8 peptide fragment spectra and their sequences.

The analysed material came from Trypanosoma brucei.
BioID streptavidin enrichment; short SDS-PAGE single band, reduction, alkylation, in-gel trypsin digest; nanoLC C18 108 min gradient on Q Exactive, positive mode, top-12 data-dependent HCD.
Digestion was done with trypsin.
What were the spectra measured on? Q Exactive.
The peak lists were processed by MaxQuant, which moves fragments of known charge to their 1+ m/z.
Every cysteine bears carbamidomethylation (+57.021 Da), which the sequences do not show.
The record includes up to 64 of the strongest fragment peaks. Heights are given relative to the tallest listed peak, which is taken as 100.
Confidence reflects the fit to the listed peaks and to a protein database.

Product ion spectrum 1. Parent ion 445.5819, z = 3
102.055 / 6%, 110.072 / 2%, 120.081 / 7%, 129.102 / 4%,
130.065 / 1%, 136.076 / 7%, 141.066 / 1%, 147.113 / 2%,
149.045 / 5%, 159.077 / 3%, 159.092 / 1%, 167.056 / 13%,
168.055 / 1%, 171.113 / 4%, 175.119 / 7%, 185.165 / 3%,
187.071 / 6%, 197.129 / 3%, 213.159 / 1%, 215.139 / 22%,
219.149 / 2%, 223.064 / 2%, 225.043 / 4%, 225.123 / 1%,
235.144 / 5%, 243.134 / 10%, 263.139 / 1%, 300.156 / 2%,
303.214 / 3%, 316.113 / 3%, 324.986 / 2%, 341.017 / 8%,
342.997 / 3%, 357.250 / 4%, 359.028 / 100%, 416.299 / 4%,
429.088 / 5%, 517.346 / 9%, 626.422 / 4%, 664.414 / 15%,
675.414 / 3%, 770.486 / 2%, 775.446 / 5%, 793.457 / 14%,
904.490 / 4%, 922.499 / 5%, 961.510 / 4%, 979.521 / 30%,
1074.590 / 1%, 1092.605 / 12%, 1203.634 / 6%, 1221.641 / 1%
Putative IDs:
* LELGEEFTLKR (0.99)
Ion assignments: 175.119 (y1) | 303.214 (y2) | 416.299 (y3) | 517.346 (y4) | 664.414 (y5) | 793.457 (y6) | 922.499 (y7) | 979.521 (y8) | 1092.605 (y9) | 1221.641 (y10) | 243.134 (b2) | 775.446 (y6-H2O) | 904.490 (y7-H2O) | 961.510 (y8-H2O) | 1074.590 (y9-H2O) | 1203.634 (y10-H2O) | 225.123 (b2-H2O) | 215.139 (a2) | 159.077 (int GE-CO) | 171.113 (int LG) | 187.071 (int GE) | 300.156 (int ELG) | 316.113 (int GEE) | 102.055 (immonium E) | 120.081 (immonium F)

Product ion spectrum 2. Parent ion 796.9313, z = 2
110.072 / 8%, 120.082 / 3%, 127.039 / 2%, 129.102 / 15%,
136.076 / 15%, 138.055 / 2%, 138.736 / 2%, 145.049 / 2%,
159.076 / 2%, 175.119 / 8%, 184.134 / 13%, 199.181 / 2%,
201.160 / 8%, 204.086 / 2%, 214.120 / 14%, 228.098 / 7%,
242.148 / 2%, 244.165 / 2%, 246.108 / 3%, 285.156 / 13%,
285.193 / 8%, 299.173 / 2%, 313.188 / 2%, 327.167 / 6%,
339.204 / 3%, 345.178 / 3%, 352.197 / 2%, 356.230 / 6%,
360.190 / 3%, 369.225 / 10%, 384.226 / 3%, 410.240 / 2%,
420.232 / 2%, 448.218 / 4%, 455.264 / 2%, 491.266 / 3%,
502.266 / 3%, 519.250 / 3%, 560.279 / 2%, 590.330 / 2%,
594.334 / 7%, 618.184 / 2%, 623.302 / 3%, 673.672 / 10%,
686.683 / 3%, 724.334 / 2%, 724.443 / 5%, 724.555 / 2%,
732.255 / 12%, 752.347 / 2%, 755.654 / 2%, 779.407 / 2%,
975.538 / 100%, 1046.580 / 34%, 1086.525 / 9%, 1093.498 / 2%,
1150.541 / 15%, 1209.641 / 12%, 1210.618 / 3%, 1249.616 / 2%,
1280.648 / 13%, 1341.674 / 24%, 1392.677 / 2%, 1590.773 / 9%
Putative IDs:
* VGGVAYAPVANPGAPPR (0.99)
Ion assignments: 175.119 (y1) | 369.225 (y3) | 594.334 (y6) | 779.407 (y8) | 975.538 (y10) | 1046.580 (y11) | 1209.641 (y12) | 214.120 (b3) | 313.188 (b4) | 384.226 (b5) | 352.197 (y3-NH3) | 129.102 (a2) | 285.193 (a4) | 356.230 (a5) | 285.156 (int VAN) | 339.204 (int APVA) | 136.076 (immonium Y)

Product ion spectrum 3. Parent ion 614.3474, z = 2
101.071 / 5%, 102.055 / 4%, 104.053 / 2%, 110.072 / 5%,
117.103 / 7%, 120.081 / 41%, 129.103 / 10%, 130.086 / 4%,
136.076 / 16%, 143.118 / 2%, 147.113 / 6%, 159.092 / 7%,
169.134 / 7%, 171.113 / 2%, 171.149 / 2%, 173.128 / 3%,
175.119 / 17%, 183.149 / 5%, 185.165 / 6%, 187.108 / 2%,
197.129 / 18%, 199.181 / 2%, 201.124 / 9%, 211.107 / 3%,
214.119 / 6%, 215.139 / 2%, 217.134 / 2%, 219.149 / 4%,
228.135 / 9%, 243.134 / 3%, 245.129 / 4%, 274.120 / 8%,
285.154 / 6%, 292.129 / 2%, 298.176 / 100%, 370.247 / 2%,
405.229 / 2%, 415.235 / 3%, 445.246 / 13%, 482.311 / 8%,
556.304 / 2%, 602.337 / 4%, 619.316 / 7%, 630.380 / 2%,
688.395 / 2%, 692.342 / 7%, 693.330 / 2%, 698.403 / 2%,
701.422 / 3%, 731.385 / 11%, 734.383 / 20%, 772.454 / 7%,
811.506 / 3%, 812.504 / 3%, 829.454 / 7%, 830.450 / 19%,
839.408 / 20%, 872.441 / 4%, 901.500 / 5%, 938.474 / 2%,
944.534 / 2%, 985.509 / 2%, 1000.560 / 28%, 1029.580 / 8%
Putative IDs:
* VQGLVEWIQR (0.99)
Ion assignments: 175.119 (y1) | 602.337 (y4) | 731.385 (y5) | 830.450 (y6) | 1000.560 (y8) | 228.135 (b2) | 285.154 (b3) | 556.304 (y9-NH3++) | 211.107 (b2-NH3) | 101.071 (immonium Q) | 102.055 (immonium E) | 159.092 (immonium W)

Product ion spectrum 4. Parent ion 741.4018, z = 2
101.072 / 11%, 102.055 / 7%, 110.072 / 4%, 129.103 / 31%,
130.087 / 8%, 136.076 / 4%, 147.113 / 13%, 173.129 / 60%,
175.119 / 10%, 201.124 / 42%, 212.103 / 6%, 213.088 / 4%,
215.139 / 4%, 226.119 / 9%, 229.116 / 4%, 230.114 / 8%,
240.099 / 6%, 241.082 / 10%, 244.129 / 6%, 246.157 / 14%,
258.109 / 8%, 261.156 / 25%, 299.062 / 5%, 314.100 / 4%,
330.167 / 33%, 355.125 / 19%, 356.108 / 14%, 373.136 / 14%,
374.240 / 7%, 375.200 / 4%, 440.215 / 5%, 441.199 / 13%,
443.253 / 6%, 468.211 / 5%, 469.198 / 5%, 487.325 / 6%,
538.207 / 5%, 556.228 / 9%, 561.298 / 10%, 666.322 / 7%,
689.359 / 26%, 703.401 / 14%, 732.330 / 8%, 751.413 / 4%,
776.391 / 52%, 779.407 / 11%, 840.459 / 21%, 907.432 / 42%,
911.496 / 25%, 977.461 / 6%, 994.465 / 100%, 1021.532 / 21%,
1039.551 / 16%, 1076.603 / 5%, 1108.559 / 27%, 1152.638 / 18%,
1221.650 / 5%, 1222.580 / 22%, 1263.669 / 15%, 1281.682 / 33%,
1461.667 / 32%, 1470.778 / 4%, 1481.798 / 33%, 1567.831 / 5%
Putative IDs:
* TVELQAHSELLNK (0.99)
Ion assignments: 147.113 (y1) | 261.156 (y2) | 374.240 (y3) | 487.325 (y4) | 703.401 (y6) | 840.459 (y7) | 911.496 (y8) | 1039.551 (y9) | 1152.638 (y10) | 1281.682 (y11) | 201.124 (b2) | 330.167 (b3) | 443.253 (b4) | 779.407 (b7) | 1108.559 (b10) | 1221.650 (b11) | 129.103 (y1-H2O) | 130.087 (y1-NH3) | 244.129 (y2-NH3) | 1263.669 (y11-H2O) | 977.461 (b9-H2O) | 173.129 (a2) | 751.413 (a7) | 1481.798 (parent) | 101.072 (immonium Q) | 102.055 (immonium E) | 110.072 (immonium H)

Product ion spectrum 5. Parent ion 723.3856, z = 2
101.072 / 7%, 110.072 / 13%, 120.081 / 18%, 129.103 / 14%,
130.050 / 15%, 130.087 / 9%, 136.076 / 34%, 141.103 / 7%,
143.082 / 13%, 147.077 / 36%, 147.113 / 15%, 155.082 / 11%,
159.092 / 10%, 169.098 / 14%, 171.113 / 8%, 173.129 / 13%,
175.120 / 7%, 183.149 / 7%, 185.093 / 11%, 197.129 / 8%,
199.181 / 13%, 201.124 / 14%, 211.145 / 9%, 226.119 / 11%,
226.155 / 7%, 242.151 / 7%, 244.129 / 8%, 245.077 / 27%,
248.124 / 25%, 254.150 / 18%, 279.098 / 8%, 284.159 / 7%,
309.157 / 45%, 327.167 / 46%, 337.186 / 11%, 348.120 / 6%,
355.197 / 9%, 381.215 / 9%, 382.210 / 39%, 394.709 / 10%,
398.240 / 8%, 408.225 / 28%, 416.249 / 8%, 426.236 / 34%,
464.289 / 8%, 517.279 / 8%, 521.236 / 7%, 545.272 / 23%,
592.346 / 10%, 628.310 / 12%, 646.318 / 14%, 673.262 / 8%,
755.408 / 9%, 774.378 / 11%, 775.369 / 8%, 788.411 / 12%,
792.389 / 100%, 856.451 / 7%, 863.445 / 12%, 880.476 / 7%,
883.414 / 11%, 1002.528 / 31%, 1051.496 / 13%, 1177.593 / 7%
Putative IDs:
* AATTVPLPGVQYTQ (0.90)
Ion assignments: 147.077 (y1) | 248.124 (y2) | 792.389 (y7) | 1002.528 (y9) | 143.082 (b2) | 244.129 (b3) | 130.050 (y1-NH3) | 521.236 (y4-H2O) | 774.378 (y7-H2O) | 775.369 (y7-NH3) | 226.119 (b3-H2O) | 327.167 (b4-H2O) | 426.236 (b5-H2O) | 254.150 (int PGV) | 382.210 (int PGVQ) | 464.289 (int PLPGV) | 545.272 (int PGVQY) | 592.346 (int PLPGVQ) | 646.318 (int PGVQYT) | 101.072 (immonium Q) | 136.076 (immonium Y)

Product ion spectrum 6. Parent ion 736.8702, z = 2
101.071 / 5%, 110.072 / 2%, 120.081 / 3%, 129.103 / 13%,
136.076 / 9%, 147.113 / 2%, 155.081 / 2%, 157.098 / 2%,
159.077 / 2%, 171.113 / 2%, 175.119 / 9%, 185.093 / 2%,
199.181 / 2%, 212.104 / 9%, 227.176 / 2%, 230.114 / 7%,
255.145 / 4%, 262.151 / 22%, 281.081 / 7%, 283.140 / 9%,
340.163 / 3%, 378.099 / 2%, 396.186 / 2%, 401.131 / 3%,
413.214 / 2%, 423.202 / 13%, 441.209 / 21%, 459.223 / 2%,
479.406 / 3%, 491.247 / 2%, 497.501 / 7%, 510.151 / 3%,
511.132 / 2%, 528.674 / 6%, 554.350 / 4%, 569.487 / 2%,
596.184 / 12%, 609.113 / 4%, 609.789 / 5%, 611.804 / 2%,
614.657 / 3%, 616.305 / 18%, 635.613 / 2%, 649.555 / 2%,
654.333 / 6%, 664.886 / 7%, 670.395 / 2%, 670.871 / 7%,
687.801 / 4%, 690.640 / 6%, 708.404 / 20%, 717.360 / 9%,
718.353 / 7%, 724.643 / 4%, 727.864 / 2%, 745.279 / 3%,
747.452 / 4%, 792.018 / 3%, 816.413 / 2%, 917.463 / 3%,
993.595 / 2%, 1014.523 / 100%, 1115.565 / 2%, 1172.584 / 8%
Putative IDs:
* AGTAGTPTVTPAADSR (0.99)
Ion assignments: 175.119 (y1) | 262.151 (y2) | 616.305 (y6) | 717.360 (y7) | 816.413 (y8) | 917.463 (y9) | 1014.523 (y10) | 1115.565 (y11) | 1172.584 (y12) | 230.114 (b3) | 459.223 (b6) | 212.104 (b3-H2O) | 283.140 (b4-H2O) | 340.163 (b5-H2O) | 441.209 (b6-H2O) | 101.071 (a2) | 727.864 (parent-H2O++) | 159.077 (int GT)

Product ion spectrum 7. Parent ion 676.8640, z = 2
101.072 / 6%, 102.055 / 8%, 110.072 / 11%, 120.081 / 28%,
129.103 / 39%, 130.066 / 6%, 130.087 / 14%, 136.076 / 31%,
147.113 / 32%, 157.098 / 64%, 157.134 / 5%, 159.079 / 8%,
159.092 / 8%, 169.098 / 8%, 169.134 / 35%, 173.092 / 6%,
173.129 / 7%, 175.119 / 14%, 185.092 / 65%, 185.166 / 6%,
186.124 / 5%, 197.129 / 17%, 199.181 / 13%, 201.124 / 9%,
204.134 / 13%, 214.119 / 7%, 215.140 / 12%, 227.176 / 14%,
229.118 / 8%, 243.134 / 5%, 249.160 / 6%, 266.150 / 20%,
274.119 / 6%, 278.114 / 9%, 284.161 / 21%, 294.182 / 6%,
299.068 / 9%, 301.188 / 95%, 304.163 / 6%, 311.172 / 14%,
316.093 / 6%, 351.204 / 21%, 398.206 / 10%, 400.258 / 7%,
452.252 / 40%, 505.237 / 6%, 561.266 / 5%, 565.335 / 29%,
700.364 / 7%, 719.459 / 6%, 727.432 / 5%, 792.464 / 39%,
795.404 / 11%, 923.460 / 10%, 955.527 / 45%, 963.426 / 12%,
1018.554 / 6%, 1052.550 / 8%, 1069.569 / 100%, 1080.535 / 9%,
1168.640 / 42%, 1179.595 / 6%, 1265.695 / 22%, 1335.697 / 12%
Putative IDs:
* SPVNYNLLTGFK (0.99)
Ion assignments: 147.113 (y1) | 294.182 (y2) | 351.204 (y3) | 452.252 (y4) | 565.335 (y5) | 792.464 (y7) | 955.527 (y8) | 1069.569 (y9) | 1168.640 (y10) | 1265.695 (y11) | 185.092 (b2) | 284.161 (b3) | 398.206 (b4) | 561.266 (b5) | 129.103 (y1-H2O) | 130.087 (y1-NH3) | 1052.550 (y9-NH3) | 266.150 (b3-H2O) | 157.098 (a2) | 169.134 (int PV-CO) | 186.124 (int VN-CO) | 197.129 (int PV) | 199.181 (int LL-CO) | 214.119 (int VN) | 215.140 (int LT) | 227.176 (int LL) | 278.114 (int NY) | 311.172 (int PVN) | 120.081 (immonium F) | 136.076 (immonium Y)

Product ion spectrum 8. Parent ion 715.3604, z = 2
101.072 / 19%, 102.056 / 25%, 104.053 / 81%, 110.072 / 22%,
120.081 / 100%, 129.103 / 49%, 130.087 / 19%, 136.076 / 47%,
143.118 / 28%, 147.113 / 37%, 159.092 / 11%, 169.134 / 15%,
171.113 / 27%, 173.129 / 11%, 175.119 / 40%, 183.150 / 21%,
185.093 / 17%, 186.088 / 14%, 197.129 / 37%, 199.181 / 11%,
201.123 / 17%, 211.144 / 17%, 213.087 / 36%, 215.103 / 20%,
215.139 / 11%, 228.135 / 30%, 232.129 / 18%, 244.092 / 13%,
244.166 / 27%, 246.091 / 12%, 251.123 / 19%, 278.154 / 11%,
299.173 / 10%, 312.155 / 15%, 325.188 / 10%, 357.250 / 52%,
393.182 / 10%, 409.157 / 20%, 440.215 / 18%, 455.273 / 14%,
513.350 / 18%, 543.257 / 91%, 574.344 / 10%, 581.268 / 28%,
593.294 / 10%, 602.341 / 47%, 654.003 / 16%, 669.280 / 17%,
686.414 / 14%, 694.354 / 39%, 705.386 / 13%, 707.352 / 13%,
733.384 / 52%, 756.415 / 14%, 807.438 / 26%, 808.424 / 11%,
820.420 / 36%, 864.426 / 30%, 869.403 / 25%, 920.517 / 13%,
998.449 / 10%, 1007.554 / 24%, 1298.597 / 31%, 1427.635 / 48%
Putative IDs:
* MGSFSLILYENR (0.99)
Ion assignments: 175.119 (y1) | 581.268 (y4) | 694.354 (y5) | 807.438 (y6) | 920.517 (y7) | 1007.554 (y8) | 102.056 (immonium E) | 104.053 (immonium M) | 120.081 (immonium F) | 136.076 (immonium Y)